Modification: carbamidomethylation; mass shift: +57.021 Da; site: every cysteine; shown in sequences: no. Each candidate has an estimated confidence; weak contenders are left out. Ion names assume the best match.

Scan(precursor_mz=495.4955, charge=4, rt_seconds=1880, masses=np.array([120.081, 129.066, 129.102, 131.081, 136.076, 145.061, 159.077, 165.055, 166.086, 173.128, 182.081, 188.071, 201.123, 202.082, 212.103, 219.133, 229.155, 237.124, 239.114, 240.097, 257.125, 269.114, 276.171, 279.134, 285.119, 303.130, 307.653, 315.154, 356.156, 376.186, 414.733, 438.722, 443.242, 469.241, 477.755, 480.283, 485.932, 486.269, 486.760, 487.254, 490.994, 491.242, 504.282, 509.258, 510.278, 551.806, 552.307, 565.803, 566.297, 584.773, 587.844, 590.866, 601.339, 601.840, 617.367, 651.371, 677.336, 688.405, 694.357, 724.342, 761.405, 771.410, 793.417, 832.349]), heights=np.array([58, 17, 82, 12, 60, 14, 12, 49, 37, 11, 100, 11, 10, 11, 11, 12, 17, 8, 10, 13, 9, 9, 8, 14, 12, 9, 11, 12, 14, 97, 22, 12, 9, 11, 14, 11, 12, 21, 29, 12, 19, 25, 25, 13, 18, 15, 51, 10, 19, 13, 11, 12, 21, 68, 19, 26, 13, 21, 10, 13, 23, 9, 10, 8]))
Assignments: 120.081 imm(F), 166.086 y1, 237.124 y2, 239.114 b2-H2O, 240.097 b2-NH3, 257.125 b2, 315.154 b5-H2O^2, 490.994 p-H2O^4, 491.242 p-NH3^4, 509.258 y9^2, 565.803 y10^2, 566.297 y5, 584.773 b10-H2O^2, 677.336 y6-NH3, 694.357 y6, 724.342 y13^2, 793.417 y7, 832.349 b7-NH3
Candidate peptides:
1. QQFKDSDLSHVQNKSAF (confidence 99%)
PTMs: none
Formula: C86H131N25O29
Theoretical neutral mass: 1977.9545 Da
Mass error: -0.8 ppm
Backbone bonds with an ion: 9 of 16
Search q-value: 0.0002
Taxon: Homo sapiens
Probable co-eluting peptide: SGGTALKPPY (2+), giving 145.061 b2, 182.081 y1, 202.082 b3, 279.134 y2, 303.130 b4, 376.186 y3, 487.254 b6, 504.282 y4, 617.367 y5, 688.405 y6

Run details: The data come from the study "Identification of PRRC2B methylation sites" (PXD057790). The biological source of the sample is Homo sapiens. The study asks whether arginines in the RG-rich regions of the human RNA-binding protein PRRC2B are methylated. HA-tagged PRRC2B was immunoprecipitated from transfected HEK 293T cells, digested with chymotrypsin and analysed by LC-MS/MS to map methylated arginines. Recorded for this sample: strain: HEK 293T; extract: chymotrypsin digest. The digest was prepared with chymotrypsin. Peptides were fragmented with HCD and the spectra were recorded on Q Exactive.